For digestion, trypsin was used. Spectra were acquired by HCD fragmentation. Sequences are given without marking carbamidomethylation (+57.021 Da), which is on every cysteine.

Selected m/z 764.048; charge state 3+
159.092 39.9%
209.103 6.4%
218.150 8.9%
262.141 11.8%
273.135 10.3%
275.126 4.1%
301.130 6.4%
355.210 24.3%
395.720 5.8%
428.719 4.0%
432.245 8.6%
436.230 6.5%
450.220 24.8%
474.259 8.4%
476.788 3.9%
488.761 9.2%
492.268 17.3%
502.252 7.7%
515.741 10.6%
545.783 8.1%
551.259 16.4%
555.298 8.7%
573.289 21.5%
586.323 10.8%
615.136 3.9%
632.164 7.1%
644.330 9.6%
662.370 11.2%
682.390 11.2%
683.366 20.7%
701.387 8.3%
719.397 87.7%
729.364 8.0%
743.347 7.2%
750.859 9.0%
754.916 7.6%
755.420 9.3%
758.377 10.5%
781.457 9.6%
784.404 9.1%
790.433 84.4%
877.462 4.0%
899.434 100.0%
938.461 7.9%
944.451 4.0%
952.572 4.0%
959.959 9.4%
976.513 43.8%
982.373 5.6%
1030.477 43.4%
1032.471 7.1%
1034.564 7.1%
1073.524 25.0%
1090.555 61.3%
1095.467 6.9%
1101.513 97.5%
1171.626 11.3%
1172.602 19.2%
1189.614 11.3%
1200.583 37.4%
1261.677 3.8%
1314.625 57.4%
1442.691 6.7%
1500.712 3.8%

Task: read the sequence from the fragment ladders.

The precursor, m/z 764.048 with charge state 3+, has neutral mass 2289.122 Da.

y ladder, read from the C-terminal end, beginning with water plus a proton (19.018):
y2 218.150: +199.132 = a gap, perhaps A + K
y3 355.210: +137.060 = H
y4 492.268: +137.058 = H
y6 662.370: +170.102 = a gap, perhaps A + V, or G + L/I
y7 719.397: +57.027 = G
y8 790.433: +71.036 = A
y9 976.513: +186.080 = W
y10 1090.555: +114.042 = N
y11 1189.614: +99.059 = V
Between the last y ion and the whole peptide (MH+): 1100.52 = unidentified residues

The b-ion series, read from the N-terminus, with a start of 1.007 (one proton):
b 555.298: +554.291 = unidentified residues
b 683.366: +128.068 = Q
b 784.404: +101.038 = T
b 899.434: +115.030 = D
b 1030.477: +131.043 = M
b 1101.513: +71.036 = A
b 1200.583: +99.070 = V
b 1314.625: +114.042 = N
b 1500.712: +186.087 = W

Reading, N- to C-terminus: {554.291}QTDMAVNWAG{170.102}HH{199.132} (unresolved stretches are given as masses).

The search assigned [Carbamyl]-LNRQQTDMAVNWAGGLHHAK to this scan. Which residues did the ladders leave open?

Gap 554.291 -> [Carbamyl]-LNRQ (554.292)
Gap 170.102 -> GL (170.106)
Gap 199.132 -> AK (199.132)
Calculated mass 2289.119 Da; observed 2289.122 Da.

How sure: confident, 99%
Ion assignments:
218.150: y2+
355.210: y3+
492.268: y4+
662.370: y6+
719.397: y7+
790.433: y8+
395.720: y8++
976.513: y9+
488.761: y9++
1090.555: y10+
545.783: y10++
1189.614: y11+
555.298: b4+
683.366: b5+
784.404: b6+
899.434: b7+
450.220: b7++
1030.477: b8+
515.741: b8++
1101.513: b9+
551.259: b9++
1200.583: b10+
1314.625: b11+
1500.712: b12+
750.859: b12++
474.259: y4-H2O+
1073.524: y10-NH3+
1172.602: y11-NH3+
959.959: b17-NH3++
758.377: parent-NH3+++
209.103: int(HA)
273.135: int(NW-CO)
275.126: int(HH)
301.130: int(NW)
159.092: immonium W